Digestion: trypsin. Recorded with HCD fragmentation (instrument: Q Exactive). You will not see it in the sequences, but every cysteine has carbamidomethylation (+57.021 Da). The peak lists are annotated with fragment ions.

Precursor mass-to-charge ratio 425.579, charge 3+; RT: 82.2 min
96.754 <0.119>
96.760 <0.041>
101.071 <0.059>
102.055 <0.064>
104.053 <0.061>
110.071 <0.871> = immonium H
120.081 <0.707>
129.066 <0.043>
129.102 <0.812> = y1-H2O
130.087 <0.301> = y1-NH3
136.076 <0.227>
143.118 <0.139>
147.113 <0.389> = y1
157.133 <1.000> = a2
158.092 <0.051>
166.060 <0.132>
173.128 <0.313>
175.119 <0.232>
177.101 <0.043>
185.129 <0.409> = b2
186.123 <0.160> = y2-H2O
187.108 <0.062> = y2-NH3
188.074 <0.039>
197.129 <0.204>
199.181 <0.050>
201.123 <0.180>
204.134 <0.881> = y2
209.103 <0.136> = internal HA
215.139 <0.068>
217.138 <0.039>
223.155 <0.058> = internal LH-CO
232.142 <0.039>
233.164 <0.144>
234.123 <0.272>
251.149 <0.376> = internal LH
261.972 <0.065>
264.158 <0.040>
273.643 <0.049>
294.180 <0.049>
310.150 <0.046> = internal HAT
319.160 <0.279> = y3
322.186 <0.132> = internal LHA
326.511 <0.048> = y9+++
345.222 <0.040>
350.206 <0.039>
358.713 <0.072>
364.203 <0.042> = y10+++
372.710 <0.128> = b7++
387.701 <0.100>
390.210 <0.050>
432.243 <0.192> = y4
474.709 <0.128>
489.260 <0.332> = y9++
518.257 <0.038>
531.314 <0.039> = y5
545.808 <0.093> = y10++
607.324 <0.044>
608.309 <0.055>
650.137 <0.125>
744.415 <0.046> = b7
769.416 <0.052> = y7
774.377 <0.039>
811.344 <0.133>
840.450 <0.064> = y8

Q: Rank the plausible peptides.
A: {"ALLHATHVIDGK": "99%"}